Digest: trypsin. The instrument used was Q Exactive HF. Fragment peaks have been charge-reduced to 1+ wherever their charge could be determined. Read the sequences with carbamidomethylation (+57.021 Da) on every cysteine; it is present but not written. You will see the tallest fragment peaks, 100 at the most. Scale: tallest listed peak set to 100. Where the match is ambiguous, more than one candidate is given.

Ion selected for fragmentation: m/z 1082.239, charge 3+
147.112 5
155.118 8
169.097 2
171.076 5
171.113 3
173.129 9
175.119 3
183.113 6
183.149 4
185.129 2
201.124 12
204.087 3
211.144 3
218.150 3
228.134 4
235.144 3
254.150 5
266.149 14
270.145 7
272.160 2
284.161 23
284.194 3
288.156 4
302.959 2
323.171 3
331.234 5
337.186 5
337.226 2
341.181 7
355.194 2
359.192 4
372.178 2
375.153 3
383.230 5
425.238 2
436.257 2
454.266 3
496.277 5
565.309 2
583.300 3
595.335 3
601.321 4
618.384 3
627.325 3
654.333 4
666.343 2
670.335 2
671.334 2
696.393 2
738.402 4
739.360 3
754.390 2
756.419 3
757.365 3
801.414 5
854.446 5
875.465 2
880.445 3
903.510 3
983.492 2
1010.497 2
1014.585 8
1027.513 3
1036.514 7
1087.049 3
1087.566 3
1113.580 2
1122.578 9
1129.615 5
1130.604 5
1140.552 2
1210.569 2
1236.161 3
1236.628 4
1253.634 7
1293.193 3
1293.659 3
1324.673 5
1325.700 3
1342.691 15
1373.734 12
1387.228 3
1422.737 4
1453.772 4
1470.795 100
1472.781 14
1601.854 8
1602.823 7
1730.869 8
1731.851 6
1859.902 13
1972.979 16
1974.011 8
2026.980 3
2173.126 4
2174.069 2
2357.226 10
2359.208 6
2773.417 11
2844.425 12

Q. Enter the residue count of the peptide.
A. 30 amino acid residues.

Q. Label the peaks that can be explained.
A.
ion	m/z
y1	147.112
y2	218.150
y3	331.234
y6	618.384
y8	903.510
y10	1129.615
y10(2+)	565.309
y12	1373.734
y13	1470.795
y14	1601.854
y14(2+)	801.414
y15	1730.869
y16	1859.902
y17	1972.979
y19	2173.126
y19(2+)	1087.049
y20(2+)	1122.578
y21	2357.226
y23(2+)	1293.193
y25	2773.417
y25(2+)	1387.228
y26	2844.425
y26(2+)	1422.737
b2	201.124
y13-NH3	1453.772
y20-H2O(2+)	1113.580
b2-H2O	183.113
b3-H2O	284.161
b4-H2O	383.230
b5-H2O	454.266
b8-H2O	757.365
a2	173.129
int. VA	171.113
int. LA	185.129
int. TVA-H2O	254.150
int. STV-H2O	270.145
int. TVA	272.160
int. STV	288.156
int. STVA	359.192
int. LEE	372.178
int. PFPER	627.325

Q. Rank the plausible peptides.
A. LSTVASTDILATVLEEMPPFPERESSILAK
Estimated probability: 99%